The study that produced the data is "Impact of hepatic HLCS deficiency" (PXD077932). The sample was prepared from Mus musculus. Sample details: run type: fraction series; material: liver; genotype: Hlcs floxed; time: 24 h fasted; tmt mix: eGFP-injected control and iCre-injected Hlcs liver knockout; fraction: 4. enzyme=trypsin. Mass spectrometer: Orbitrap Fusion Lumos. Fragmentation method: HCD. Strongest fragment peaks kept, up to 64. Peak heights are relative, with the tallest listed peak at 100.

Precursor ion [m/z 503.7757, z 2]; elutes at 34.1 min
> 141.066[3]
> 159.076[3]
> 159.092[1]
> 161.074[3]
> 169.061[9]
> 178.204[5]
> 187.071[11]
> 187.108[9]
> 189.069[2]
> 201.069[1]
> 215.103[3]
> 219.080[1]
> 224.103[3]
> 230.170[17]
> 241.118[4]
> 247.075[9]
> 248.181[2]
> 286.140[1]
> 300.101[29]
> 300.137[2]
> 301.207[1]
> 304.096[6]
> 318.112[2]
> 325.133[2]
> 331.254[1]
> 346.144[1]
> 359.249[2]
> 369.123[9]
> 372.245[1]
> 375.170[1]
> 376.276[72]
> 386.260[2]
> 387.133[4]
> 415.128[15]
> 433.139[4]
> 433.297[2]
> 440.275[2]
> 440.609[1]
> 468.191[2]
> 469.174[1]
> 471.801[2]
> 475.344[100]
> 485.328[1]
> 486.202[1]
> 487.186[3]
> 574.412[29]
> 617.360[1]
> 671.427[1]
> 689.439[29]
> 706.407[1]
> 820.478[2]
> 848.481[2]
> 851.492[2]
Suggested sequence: EGMDVVK[TMT6plex]
ID confidence: almost certain, 98%
Competing matches: n/a
Monoisotopic mass: 1005.5368 Da | Error: +0.1 ppm | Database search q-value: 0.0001 | Species: Mus musculus
Assignments: 159.076: a2, 161.074: internal-GM-CO, 169.061: b2-H2O, 187.071: b2, 187.108: internal-DV-CO, 189.069: internal-GM, 215.103: internal-DV, 219.080: internal-MD-CO, 230.170: whole tag, 247.075: internal-MD, 300.101: b3-H2O, 304.096: internal-GMD, 318.112: b3, 346.144: internal-MDV, 359.249: y1-NH3, 376.276: y1, 415.128: b4-H2O, 433.139: b4, 475.344: y2, 574.412: y3, 671.427: y4-H2O, 689.439: y4, 820.478: y5